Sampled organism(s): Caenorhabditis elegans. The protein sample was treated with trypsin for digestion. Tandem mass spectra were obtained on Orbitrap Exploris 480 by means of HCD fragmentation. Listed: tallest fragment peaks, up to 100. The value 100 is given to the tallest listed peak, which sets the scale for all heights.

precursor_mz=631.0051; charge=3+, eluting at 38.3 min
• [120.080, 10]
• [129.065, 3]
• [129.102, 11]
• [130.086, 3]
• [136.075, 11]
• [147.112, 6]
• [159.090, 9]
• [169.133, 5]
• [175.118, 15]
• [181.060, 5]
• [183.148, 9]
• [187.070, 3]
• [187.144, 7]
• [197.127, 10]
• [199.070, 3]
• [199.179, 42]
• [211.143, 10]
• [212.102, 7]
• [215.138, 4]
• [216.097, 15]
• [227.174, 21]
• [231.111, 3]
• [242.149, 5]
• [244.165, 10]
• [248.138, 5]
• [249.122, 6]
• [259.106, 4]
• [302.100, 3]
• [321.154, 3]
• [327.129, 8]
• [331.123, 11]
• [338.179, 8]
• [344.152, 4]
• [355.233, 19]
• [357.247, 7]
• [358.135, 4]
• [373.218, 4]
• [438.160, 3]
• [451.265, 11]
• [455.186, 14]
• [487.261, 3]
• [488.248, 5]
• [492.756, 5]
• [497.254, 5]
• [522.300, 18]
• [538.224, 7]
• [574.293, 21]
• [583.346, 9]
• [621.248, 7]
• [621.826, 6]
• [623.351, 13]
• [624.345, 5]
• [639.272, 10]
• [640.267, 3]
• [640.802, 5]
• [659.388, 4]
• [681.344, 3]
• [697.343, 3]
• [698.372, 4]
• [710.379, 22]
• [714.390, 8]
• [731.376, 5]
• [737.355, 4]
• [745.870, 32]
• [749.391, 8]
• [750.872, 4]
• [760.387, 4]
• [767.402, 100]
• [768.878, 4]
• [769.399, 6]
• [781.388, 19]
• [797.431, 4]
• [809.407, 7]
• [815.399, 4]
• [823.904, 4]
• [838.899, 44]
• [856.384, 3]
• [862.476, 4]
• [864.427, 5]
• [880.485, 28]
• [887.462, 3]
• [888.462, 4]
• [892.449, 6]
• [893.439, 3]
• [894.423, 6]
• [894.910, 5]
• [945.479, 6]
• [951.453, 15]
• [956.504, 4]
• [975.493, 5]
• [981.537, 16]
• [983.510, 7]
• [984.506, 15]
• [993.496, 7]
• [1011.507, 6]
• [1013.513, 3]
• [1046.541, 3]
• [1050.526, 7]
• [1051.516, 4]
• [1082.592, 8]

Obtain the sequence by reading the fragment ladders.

The uncharged mass of the precursor at m/z 631.0051 (3+) is 1889.993 Da.

y ladder, starting at 19.018 for water plus a proton, read from the C-terminus:
y1 175.118: +156.100 = R
y2 338.179: +163.061 = Y
y3 451.265: +113.086 = L/I
y4 522.300: +71.035 = A
y5 623.351: +101.051 = T
y6 710.379: +87.028 = S
y7 767.402: +57.023 = G
y8 880.485: +113.083 = L/I
y9 981.537: +101.052 = T
y10 1082.592: +101.055 = T
Interval from the last y ion to the full peptide (MH+): 808.41 = residues left unassigned

b series | from N-terminus | start H+ (1.007):
b2 227.174: +226.167 = perhaps L/I + L/I
b3 355.233: +128.059 = Q
b ion 809.407: +454.174 = residues left unassigned
b ion 1011.507: +202.100 = perhaps T + T

Putting the steps together: (226.167 Da)Q(454.174 Da)TTLGSTALYR. This is not a full sequence. Each L may be isoleucine.

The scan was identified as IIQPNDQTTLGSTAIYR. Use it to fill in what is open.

Gap 226.167 -> II (226.168)
Gap 454.174 -> PNDQ (454.181)
The whole peptide comes to 1889.985 Da, against 1889.993 measured.

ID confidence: almost certain
Assignments:
767.402: y7
199.179: a2
880.485: y8
710.379: y6
227.174: b2
355.233: b3
522.300: y4
981.537: y9
175.118: y1
455.186: internal QPND
623.351: y5
136.075: Y immonium
451.265: y3
197.127: internal TL-H2O
327.129: internal PND
338.179: y2
1082.592: y10
749.391: y7-H2O
993.496: b9-H2O
983.510: a9
212.102: internal PN
809.407: b7
187.144: internal TL-CO
1011.507: b9
892.449: b8-H2O
242.149: internal IQ
215.138: internal TL
823.904: y15-H2O++
768.878: y14++
862.476: y8-H2O
358.135: internal NDQ
893.439: b8-NH3
321.154: y2-NH3